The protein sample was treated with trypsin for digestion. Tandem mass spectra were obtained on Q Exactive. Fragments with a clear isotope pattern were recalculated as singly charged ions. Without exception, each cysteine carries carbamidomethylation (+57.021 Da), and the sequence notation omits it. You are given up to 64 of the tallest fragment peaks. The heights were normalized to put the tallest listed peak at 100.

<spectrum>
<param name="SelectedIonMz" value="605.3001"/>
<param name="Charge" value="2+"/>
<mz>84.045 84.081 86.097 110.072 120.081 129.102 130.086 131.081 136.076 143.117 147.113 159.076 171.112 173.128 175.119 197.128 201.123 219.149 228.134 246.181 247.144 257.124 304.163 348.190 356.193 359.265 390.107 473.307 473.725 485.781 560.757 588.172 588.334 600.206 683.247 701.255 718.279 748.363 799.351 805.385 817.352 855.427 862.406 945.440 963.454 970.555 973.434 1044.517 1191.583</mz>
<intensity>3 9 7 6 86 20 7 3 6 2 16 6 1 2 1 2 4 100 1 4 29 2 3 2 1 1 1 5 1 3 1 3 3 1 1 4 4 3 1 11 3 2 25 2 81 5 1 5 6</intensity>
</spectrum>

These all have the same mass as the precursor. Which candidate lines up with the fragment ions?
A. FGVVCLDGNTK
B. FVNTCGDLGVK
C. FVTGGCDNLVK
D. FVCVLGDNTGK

C fits best. Matching b and y ions: 2 for A, 6 for B, 11 for C and 3 for D.

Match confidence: 99%
Identified fragments: 84.08: imm K-NH3, 86.10: imm L/I, 120.08: imm F, 129.10: y1-H2O, 130.09: y1-NH3, 131.08: TG-CO internal, 147.11: y1, 159.08: TG internal, 173.13: VT-CO internal, 201.12: VT internal, 219.15: a2, 228.13: NL internal, 246.18: y2, 247.14: b2, 348.19: b3, 359.27: y3, 390.11: CDN internal, 473.31: y4, 588.33: y5, 748.36: y6, 805.39: y7, 862.41: y8, 945.44: y9-H2O, 963.45: y9, 1044.52: y10-H2O